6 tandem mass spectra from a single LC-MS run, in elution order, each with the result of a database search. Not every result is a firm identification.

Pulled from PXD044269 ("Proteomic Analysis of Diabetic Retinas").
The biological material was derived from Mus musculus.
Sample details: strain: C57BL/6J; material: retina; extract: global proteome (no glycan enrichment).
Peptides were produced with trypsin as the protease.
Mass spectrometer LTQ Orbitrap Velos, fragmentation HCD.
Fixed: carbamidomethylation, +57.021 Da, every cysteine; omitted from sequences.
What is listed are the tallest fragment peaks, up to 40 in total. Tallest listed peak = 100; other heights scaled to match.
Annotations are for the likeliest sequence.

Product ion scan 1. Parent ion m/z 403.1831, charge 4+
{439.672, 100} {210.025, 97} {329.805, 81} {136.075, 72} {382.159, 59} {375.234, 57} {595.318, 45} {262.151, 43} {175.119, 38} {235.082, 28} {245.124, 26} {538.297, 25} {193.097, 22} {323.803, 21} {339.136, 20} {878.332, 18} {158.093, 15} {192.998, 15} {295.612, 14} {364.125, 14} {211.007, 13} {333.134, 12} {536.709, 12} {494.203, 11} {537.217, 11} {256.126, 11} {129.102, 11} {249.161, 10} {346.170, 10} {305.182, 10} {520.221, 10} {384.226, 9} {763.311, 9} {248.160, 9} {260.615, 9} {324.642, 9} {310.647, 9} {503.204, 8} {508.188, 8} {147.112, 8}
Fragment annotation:
175.12 → y1
262.15 → y2
375.23 → y3
538.30 → y4
595.32 → y5
235.08 → b2
364.13 → b3
520.22 → b4
260.62 → b4++
324.64 → b5++
763.31 → b6
382.16 → b6++
878.33 → b7
439.67 → b7++
339.14 → b8+++
536.71 → b9++
158.09 → y1-NH3
245.12 → y2-NH3
503.20 → b4-NH3
136.08 → imm Y
Sequence: HN(-17.03)ERQDDHGYISR [favoured]

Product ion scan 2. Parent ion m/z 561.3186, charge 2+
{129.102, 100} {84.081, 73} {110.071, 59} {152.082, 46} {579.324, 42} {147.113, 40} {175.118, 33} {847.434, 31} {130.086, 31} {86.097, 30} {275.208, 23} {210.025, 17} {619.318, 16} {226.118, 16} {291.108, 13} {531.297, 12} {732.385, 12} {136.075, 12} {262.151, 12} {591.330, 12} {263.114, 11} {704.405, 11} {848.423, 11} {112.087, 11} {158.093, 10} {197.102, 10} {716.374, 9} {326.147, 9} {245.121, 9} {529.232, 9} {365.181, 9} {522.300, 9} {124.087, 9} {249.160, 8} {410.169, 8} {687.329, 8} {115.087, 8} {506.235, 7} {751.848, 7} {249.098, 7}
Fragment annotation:
147.11 → y1
275.21 → y2
506.24 → b4
619.32 → b5
847.43 → b7
129.10 → y1-H2O
130.09 → y1-NH3
197.10 → b2-NH3
326.15 → b3-NH3
84.08 → imm K-NH3
86.10 → imm L/I
112.09 → imm R-NH3
136.08 → imm Y
Sequence: GRQ(+0.98)YLLDKK [secure]

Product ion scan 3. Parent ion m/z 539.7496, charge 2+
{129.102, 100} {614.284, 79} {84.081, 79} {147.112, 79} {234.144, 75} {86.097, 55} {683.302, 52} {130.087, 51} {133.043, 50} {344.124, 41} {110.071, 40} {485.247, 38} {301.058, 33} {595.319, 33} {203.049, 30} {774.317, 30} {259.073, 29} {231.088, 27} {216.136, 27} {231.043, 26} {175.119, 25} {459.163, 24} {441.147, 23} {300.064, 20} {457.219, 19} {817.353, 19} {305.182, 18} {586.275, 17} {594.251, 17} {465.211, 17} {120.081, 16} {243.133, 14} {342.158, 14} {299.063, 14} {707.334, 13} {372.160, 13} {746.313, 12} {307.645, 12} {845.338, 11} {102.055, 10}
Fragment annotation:
147.11 → y1
234.14 → y2
305.18 → y3
465.21 → y4
594.25 → y5
707.33 → y6
259.07 → b2
372.16 → b3
485.25 → b4
614.28 → b5
774.32 → b6
845.34 → b7
129.10 → y1-H2O
130.09 → y1-NH3
216.14 → y2-H2O
457.22 → y8-H2O++
817.35 → a7
243.13 → internal-LE
84.08 → imm K-NH3
86.10 → imm L/I
102.06 → imm E
133.04 → imm C(cam)
Sequence: M(+15.99)E(-18.01)LLECASK [probable]

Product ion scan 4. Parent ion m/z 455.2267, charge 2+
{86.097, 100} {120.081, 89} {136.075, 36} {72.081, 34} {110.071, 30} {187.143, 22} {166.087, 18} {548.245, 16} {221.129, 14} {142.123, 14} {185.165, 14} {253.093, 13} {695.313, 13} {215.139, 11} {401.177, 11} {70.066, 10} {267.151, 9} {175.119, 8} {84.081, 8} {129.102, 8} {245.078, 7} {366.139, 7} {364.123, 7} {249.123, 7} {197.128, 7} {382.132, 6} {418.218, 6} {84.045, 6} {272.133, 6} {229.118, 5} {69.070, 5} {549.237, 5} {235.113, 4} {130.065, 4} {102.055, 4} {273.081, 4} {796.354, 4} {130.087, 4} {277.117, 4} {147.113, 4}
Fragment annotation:
175.12 → y1
272.13 → y2
401.18 → y3
548.25 → y4
695.31 → y5
796.35 → y6
215.14 → b2
197.13 → b2-H2O
187.14 → a2
221.13 → internal-TF-CO
249.12 → internal-TF
277.12 → internal-FE
84.05 → imm E-H2O
86.10 → imm L/I
102.06 → imm E
120.08 → imm F
Sequence: ITFFED(-18.01)R [probable]; else ITFFE(-18.01)DR [outside chance]
The peaks do not settle the modification site.

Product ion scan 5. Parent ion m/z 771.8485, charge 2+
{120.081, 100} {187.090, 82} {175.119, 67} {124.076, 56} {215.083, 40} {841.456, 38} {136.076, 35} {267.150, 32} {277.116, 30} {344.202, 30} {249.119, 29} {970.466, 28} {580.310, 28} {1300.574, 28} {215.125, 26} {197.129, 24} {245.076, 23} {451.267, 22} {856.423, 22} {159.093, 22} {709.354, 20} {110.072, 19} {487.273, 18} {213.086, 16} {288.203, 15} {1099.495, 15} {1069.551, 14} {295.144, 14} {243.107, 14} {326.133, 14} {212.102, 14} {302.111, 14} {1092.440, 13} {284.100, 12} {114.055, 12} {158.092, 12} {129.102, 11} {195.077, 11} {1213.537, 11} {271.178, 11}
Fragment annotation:
175.12 → y1
288.20 → y2
451.27 → y3
580.31 → y4
709.35 → y5
856.42 → y6
970.47 → y7
1099.50 → y8
1213.54 → y9
1092.44 → b9
158.09 → y1-NH3
271.18 → y2-NH3
197.13 → b2-CH4SO
120.08 → imm F
136.08 → imm Y
Sequence: M(+15.99)LS(-18.01)NENFEEYLR [uncertain]

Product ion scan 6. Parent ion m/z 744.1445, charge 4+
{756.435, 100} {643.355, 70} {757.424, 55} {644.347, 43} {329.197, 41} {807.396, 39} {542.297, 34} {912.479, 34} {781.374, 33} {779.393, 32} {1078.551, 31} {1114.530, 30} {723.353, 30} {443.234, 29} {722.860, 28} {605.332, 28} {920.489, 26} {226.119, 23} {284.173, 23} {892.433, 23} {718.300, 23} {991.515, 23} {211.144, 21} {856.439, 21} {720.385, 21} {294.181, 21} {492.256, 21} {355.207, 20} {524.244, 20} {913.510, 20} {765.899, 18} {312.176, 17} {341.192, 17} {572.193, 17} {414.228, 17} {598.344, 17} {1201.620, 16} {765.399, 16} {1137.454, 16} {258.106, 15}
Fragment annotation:
284.17 → y2
355.21 → y3
492.26 → y4
720.39 → y6
807.40 → y7
920.49 → y8
991.52 → y9
1078.55 → y10
892.43 → y27+++
414.23 → b4
598.34 → b6
722.86 → b15++
779.39 → b16++
856.44 → b18++
756.44 → y15-H2O++
211.14 → b2-NH3
226.12 → internal-PGA
258.11 → internal-ADA
Sequence: KVADALANAAGHLD(-18.01)DLPGALSALSDLHAHK [outside chance]; else KVADALANAAGHLDD(-18.01)LPGALSALSDLHAHK [outside chance]
The peaks do not settle the modification site.